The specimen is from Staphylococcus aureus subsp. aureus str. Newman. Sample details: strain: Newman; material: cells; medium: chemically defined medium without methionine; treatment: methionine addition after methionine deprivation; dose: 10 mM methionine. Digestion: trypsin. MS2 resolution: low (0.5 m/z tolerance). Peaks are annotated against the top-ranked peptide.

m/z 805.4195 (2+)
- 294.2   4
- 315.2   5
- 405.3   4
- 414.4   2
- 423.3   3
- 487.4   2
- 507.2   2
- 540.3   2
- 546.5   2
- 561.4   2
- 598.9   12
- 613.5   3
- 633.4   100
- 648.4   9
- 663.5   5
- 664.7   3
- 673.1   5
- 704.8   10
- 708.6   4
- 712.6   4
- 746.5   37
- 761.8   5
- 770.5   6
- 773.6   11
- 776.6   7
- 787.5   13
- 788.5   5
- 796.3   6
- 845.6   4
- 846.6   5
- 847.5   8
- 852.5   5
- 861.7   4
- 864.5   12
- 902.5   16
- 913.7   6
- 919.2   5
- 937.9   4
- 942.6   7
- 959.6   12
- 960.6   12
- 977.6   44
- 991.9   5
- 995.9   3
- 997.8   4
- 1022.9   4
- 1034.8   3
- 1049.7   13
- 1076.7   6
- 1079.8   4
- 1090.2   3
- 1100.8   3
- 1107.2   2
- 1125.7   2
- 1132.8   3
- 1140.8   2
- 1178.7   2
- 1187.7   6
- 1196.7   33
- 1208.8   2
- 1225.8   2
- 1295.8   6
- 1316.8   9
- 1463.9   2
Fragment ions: y2 294.2, b3 315.2, y3-18 405.3, b4 414.4, y3 423.3, b5 561.4, y10(2+) 598.9, y5 633.4, y11(2+) 648.4, y12(2+) 704.8, y6 746.5, y7 845.6, b8-18 846.6, b8-17 847.5, b8 864.5, y8 902.5, b9-18 959.6, b9 977.6, y9 1049.7, y10-18 1178.7, b11 1187.7, y10 1196.7, y11 1295.8, b12 1316.8, b13 1463.9
Peptide: SNLVM[Oxidation]M[Oxidation]GVLPLEFK
Match confidence: secure
PTMs: oxidation on M5 and oxidation on M6
Backbone bonds with an ion: 11 of 13
Precursor neutral mass: 1608.824 Da
Residues the ladder does not order: S1-N2, P10-L11